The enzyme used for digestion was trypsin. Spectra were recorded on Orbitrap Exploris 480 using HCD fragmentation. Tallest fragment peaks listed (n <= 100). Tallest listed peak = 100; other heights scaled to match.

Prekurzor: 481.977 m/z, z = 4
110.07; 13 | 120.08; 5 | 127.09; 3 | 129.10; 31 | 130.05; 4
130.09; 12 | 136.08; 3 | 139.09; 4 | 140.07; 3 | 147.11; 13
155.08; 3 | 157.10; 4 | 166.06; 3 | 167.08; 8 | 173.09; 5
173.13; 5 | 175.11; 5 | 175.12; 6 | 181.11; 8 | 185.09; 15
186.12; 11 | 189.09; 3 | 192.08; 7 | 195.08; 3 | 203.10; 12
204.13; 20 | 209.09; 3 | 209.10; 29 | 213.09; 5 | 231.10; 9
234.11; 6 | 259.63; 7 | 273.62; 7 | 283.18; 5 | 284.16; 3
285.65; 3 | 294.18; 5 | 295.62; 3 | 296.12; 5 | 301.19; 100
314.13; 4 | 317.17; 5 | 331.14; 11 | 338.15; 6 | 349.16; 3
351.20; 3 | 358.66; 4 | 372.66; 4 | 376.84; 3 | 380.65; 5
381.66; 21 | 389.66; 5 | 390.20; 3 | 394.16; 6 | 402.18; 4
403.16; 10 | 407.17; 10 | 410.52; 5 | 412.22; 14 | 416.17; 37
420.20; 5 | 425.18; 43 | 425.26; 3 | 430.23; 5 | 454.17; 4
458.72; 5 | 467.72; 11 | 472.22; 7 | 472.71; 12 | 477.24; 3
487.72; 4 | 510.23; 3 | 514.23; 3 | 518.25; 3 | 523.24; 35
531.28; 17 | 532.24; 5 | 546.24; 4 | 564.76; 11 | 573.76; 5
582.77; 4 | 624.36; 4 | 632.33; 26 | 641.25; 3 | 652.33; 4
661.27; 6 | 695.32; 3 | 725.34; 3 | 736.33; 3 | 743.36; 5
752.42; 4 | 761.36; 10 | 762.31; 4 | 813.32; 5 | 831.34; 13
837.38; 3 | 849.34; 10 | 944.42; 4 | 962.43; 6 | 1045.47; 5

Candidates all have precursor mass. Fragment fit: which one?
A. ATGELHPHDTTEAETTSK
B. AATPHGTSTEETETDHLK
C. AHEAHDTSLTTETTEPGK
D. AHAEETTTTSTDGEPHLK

Candidate C, AHEAHDTSLTTETTEPGK.

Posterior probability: 0.99
Ion assignments:
immonium H 110.07
int. PG-28 127.09
y(1)-18 129.10
y(1)-17 130.09
y(1) 147.11
int. PG 155.08
int. TT-28 175.11
a(2) 181.11
int. TT-18 185.09
y(2)-18 186.12
int. TS 189.09
int. TT 203.10
y(2) 204.13
b(2) 209.10
int. TE-18 213.09
int. TE 231.10
b(5)^2 273.62
y(3)-18 283.18
y(3)-17 284.16
y(3) 301.19
b(6)^2 331.14
b(3) 338.15
b(7)-18^2 372.66
b(7)^2 381.66
y(4)-18 412.22
b(8)-18^2 416.17
b(8)^2 425.18
y(4) 430.23
b(9)-18^2 472.71
a(5) 518.25
b(10)-18^2 523.24
y(5) 531.28
b(10)^2 532.24
b(5) 546.24
b(11)-18^2 573.76
b(11)^2 582.77
y(6) 632.33
b(6) 661.27
y(7)-18 743.36
y(7) 761.36
b(7) 762.31
b(8)-18 831.34
b(8) 849.34
b(9)-18 944.42
b(9) 962.43
b(10)-18 1045.47